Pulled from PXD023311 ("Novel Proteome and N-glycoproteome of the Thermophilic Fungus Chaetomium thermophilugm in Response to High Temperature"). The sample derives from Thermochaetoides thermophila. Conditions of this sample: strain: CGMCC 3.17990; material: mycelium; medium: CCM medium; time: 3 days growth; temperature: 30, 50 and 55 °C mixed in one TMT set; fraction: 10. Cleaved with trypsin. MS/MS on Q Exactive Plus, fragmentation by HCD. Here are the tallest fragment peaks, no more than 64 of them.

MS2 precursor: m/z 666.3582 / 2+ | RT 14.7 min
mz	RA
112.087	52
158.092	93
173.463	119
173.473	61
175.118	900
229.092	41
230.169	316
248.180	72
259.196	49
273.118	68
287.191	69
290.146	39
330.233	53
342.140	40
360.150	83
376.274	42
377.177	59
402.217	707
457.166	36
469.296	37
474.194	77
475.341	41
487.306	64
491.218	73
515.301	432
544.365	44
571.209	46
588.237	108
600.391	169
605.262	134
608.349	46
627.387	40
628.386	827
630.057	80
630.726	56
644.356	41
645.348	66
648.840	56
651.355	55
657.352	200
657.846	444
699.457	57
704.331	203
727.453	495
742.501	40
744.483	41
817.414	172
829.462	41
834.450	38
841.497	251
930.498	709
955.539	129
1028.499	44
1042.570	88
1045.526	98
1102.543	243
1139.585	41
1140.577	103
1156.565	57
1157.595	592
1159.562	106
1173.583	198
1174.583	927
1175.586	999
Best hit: (tmt)-GDLIVNNSDR, 0.99
Precursor mass error: -1.9 ppm
Cleavages seen: 9 of 9
Observed mass: 1330.702 Da
Order not fixed by the main ion series: none
Identified fragments: 175.118 is y_1, 628.386 is b_4, 930.498 is y_8, 402.217 is b_2, 1157.595 is b_9, 727.453 is b_5, 657.846 is prec-NH3^2, 515.301 is b_3, 230.169 is cleaved tag, 841.497 is b_6, 704.331 is y_6, 657.352 is prec-H2O^2, 817.414 is y_7, 600.391 is a_4, 605.262 is y_5, 955.539 is b_7, 588.237 is y_5-NH3, 1140.577 is b_9-NH3, 1045.526 is y_9, 158.092 is y_1-NH3, 1042.570 is b_8, 360.150 is y_3-NH3, 474.194 is y_4-NH3, 491.218 is y_4, 287.191 is b_1, 273.118 is y_2-NH3, 487.306 is a_3, 377.177 is y_3, 699.457 is a_5, 112.087 is imm(R-NH3), 259.196 is a_1, 1028.499 is y_9-NH3, 229.092 is internal-NN, 1139.585 is b_9-H2O, 290.146 is y_2